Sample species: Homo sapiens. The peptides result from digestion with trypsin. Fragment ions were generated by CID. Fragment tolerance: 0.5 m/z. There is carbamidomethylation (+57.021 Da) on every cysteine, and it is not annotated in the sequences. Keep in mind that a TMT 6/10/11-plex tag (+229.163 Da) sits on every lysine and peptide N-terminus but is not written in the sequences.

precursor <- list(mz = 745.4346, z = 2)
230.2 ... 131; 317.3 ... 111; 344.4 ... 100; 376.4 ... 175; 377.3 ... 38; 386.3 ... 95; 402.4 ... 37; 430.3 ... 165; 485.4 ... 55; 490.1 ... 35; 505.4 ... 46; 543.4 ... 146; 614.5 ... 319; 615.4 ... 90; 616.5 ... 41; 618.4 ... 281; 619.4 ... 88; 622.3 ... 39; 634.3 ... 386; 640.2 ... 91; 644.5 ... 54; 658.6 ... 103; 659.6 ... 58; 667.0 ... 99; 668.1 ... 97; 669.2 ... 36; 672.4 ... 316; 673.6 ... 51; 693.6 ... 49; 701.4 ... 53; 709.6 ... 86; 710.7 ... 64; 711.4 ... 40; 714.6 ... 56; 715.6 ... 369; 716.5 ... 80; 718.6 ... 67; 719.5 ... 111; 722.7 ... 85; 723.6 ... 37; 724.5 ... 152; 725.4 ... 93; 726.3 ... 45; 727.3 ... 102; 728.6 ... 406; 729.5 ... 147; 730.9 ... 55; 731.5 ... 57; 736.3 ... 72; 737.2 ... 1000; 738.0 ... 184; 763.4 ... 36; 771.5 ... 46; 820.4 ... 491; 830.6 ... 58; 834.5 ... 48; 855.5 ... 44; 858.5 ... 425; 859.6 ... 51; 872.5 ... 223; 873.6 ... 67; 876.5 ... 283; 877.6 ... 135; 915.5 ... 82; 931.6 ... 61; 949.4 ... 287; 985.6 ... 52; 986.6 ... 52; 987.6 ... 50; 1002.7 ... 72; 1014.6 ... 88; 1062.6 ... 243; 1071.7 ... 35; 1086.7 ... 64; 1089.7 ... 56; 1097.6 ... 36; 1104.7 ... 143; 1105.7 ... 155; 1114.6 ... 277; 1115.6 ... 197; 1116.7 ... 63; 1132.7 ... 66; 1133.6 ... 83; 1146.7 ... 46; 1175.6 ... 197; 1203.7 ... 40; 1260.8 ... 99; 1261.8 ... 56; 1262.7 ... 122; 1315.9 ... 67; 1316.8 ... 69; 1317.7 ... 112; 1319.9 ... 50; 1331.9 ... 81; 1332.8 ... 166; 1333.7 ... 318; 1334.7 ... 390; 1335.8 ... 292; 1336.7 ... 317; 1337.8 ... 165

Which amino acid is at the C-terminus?
Lysine (K)

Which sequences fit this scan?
{"RVEEELEK": "good, 95%"}

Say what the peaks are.
y1 = 376.4; y1 iso1 = 377.3; b1 = 386.3; b2 = 485.4; y2 = 505.4; b3 = 614.5; b3 iso1 = 615.4; y3 = 618.4; y3 iso1 = 619.4; b5-NH3 = 855.5; b5 = 872.5; b5 iso1 = 873.6; y5 = 876.5; y5 iso1 = 877.6; b6 = 985.6; b7-NH3 = 1097.6; y7 = 1104.7; b7 = 1114.6; b7 iso1 = 1115.6

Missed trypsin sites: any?
1 missed, following R1.

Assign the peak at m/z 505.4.
The peak at m/z 505.4 is assigned to y2, which represents the last 2 residues (EK), charge 1+.

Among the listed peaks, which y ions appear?
y1, y2, y3, y5 and y7.

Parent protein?
Arginine and glutamate-rich protein 1 (ARGLU1, Q9NWB6), residues 141 to 148.